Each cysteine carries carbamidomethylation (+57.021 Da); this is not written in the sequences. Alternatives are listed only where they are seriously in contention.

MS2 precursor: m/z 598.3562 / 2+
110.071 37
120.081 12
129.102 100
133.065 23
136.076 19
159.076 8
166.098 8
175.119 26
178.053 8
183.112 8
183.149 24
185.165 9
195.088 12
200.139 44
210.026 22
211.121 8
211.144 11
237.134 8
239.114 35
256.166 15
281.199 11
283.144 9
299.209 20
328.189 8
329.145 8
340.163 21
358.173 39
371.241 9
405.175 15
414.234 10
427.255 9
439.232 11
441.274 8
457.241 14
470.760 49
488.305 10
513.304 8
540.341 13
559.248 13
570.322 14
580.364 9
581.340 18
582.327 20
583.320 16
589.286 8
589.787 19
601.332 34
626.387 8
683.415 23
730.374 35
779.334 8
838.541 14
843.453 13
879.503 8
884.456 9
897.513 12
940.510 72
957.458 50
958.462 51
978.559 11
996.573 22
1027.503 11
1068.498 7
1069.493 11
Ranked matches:
1. AKVDVLIVHTT: 0.99
PTMs: none | Formula: C54H94N14O16 | Precursor error: +0.5 ppm | Intensity explained: 30% | Bond coverage: 8 of 10 | Source protein: Universal stress protein Rv1636 (Rv1636, P9WFC9) | Protein positions: 136-146 | Protein's organism: Mycobacterium tuberculosis | Order not fixed by the main ion series: A1-K2
Annotated peaks: 358.173 (y3), 457.241 (y4), 570.322 (y5), 683.415 (y6), 897.513 (y8), 996.573 (y9), 200.139 (b2), 299.209 (b3), 414.234 (b4), 513.304 (b5), 626.387 (b6), 838.541 (b8), 488.305 (b9^2), 340.163 (y3-H2O), 439.232 (y4-H2O), 879.503 (y8-H2O), 978.559 (y9-H2O), 183.112 (b2-NH3), 281.199 (b3-H2O), 328.189 (int. DVL), 427.255 (int. VDVL), 441.274 (int. DVLI), 110.071 (imm H)
Likely interfering peptide: SAVPIEPDTIR/2 at m/z 599.33, with 159.076 (b2), 175.119 (y1), 601.332 (y5), 730.374 (y6), 843.453 (y7), 940.510 (y8)

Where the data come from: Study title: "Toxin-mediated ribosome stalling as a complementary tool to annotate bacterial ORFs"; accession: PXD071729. Taxon: Mycobacterium tuberculosis H37Rv. Protease used: trypsin. The measurements were made on Orbitrap Eclipse.